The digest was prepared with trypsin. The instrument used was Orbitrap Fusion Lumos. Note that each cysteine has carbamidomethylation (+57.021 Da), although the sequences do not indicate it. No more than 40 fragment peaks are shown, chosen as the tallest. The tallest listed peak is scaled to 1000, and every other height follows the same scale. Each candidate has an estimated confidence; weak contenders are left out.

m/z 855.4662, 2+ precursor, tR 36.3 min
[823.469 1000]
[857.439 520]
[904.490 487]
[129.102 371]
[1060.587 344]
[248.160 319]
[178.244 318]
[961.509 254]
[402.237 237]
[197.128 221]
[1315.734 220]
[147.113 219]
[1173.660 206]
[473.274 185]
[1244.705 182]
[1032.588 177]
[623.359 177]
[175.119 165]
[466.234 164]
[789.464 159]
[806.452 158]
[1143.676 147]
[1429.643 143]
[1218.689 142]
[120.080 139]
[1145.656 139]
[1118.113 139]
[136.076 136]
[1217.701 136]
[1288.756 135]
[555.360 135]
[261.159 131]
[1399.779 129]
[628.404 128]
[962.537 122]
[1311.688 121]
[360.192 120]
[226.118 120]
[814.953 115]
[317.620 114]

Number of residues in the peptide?
The peptide is 16 residues long.

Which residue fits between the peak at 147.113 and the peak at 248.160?
Peak-to-peak difference 101.047; matches threonine (T), residue mass 101.048.

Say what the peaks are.
y1-H2O = 129.102, imm Y = 136.076, y1 = 147.113, y2 = 248.160, y4-CH4SO = 402.237, y4 = 466.234, y5-CH4SO = 473.274, b5 = 555.360, b7 = 789.464, y8 = 806.452, prec-CH4SO^2 = 823.469, b8 = 904.490, b9 = 961.509, a10 = 1032.588, b10 = 1060.587, b11 = 1173.660, b12 = 1244.705, b13 = 1315.734

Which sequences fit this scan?
* RITAIAYN(deam)GVLAAM(ox)TK (99%)

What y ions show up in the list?
y1, y2, y4 and y8.

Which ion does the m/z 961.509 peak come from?
You are looking at b9 at m/z 961.509, which corresponds to the first 9 residues (RITAIAYNG), charge 1+.